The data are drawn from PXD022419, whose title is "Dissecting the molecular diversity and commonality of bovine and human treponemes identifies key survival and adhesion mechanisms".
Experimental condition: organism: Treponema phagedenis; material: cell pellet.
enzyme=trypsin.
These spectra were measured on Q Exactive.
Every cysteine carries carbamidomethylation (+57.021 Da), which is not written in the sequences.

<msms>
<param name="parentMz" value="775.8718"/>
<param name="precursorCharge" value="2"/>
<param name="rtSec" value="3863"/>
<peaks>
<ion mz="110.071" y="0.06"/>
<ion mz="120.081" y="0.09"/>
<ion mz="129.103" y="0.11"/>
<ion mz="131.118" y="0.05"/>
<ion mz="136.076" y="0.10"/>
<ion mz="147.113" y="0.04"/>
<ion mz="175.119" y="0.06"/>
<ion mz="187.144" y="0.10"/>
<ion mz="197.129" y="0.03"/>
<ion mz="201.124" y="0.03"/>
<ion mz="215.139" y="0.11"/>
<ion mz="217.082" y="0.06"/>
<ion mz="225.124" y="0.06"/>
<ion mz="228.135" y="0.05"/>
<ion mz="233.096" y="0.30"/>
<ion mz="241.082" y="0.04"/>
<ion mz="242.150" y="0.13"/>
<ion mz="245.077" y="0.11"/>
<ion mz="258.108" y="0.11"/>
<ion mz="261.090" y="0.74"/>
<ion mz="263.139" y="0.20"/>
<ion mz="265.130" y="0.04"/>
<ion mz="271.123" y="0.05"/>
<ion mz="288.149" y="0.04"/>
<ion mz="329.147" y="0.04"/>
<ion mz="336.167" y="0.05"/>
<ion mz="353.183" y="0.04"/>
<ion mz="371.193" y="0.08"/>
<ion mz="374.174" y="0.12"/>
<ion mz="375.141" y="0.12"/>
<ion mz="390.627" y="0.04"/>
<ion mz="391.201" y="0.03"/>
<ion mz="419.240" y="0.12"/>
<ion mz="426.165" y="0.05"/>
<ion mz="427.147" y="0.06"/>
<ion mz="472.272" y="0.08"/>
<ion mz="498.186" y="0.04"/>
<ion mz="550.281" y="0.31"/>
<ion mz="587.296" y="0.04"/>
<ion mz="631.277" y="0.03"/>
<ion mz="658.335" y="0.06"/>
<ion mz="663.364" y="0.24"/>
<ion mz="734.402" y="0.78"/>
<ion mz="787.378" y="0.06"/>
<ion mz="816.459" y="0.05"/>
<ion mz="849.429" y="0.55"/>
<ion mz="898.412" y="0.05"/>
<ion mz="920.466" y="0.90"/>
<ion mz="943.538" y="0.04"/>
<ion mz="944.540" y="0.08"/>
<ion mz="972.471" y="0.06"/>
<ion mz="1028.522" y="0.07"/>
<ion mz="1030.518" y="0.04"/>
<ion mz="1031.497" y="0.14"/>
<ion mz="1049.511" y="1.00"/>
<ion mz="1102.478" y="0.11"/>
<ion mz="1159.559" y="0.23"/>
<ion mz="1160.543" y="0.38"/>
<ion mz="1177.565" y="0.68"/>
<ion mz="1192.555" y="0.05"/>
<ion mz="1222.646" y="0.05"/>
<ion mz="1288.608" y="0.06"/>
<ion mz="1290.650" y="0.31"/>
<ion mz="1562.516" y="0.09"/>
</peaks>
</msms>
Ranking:
1) MEIQEADAIMRPF [confident]
Modified residues: none
Elemental formula: C67H107N17O21S2
Error: +1.4 ppm
Matched intensity: 77%
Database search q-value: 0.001
Neutral mass: 1549.729 Da
Cleavage: one end was not made by the enzyme
Order not shown by the fragments: M1-E2, P12-F13
Matched peaks: 120.081 F immonium | 233.096 a2 | 242.150 int IQ | 258.108 int QE | 261.090 b2 | 263.139 y2 | 288.149 int MR | 329.147 int QEA | 353.183 int EIQ-H2O | 371.193 int EIQ | 374.174 b3 | 419.240 y3 | 472.272 int AIMR | 550.281 y4 | 631.277 b5 | 663.364 y5 | 734.402 y6 | 849.429 y7 | 920.466 y8 | 1031.497 y9-H2O | 1049.511 y9 | 1159.559 y10-H2O | 1160.543 y10-NH3 | 1177.565 y10 | 1288.608 b11 | 1290.650 y11